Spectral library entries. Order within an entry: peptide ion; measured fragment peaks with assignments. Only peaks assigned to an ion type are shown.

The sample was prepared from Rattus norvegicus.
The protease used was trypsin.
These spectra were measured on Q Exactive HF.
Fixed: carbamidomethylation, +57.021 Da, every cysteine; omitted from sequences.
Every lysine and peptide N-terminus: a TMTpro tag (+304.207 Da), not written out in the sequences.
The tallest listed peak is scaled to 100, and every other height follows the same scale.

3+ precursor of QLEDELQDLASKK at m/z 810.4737
305.214 55 whole tag
433.273 66 b1
451.320 99 y1
546.357 28 b2
675.399 42 b3
790.426 76 b4
883.624 15 y2
919.468 100 b5
970.654 65 y3
1032.553 52 b6
1041.692 66 y4
1154.775 87 y5
1160.611 27 b7
1269.803 43 y6
1275.639 98 b8
1388.725 27 b9
1397.861 32 y7
1459.760 29 b10
1510.949 24 y8
1639.989 26 y9
1866.031 12 y11-H2O
1884.055 14 y11
1961.090 14 b12-H2O
1997.138 35 y12
Conf.: secure

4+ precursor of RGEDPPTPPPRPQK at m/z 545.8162
296.160 2 PPT internal
305.214 2 whole tag
451.320 2 y1
529.283 4 b7++
619.385 2 a3
630.353 1 b3-NH3
647.379 4 b3
676.431 3 y3
745.379 4 b4-NH3
762.406 100 b4
859.460 2 b5
1009.611 2 y6-NH3
1026.637 4 y6
1039.547 1 b7-H2O
1106.665 2 y7-NH3
1123.691 18 y7
1224.739 5 y8
1321.792 13 y9
1401.818 3 y10-NH3
1418.844 60 y10
Conf.: secure